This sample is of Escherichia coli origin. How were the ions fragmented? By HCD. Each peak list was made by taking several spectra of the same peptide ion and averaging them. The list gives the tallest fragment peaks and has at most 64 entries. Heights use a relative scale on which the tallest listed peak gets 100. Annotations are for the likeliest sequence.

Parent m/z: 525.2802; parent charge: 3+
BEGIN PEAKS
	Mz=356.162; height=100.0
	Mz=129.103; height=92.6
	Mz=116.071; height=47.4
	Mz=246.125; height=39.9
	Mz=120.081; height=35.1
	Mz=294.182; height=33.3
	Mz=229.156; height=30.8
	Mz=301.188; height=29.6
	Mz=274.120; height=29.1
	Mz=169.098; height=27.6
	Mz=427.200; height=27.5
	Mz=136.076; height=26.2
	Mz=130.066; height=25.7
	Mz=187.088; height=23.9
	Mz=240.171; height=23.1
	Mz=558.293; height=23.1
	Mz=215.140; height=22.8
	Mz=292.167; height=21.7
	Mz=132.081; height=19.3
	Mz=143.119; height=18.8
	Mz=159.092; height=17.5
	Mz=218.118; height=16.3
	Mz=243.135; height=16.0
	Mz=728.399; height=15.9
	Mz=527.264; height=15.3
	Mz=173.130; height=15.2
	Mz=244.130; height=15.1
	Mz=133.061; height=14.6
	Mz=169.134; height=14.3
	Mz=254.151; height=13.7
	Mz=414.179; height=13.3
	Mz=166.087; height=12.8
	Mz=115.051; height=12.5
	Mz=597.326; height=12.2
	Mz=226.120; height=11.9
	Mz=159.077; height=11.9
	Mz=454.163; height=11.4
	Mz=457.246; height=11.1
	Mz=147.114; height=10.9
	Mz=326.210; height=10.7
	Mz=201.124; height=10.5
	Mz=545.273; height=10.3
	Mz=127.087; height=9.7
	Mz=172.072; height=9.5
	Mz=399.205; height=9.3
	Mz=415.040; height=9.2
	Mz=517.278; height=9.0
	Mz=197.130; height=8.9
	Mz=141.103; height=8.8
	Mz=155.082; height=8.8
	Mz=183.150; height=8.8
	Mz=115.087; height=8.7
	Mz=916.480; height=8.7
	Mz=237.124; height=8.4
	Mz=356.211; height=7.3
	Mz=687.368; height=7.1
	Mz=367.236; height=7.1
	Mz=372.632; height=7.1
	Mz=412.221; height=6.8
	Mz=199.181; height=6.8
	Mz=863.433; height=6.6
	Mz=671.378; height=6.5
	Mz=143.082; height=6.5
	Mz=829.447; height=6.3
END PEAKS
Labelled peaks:
166.087	y1+
294.182	y2+
457.246	y3+
558.293	y4+
671.378	y5+
728.399	y6+
829.447	y7+
916.480	y8+
274.120	b2+
545.273	b5+
414.179	b4-H2O+
527.264	b5-H2O+
246.125	a2+
517.278	a5+
120.081	imm F
136.076	imm Y
159.092	imm W
Candidates, best first:
* SWTGLISTGITYKF - 99%
Modifications: none | Calculated monoisotopic mass: 1572.8188 Da | Protein match: MltA-interacting protein (mipA, P0A908) | Residues whose order the peaks leave open: S1-W2, T3-L5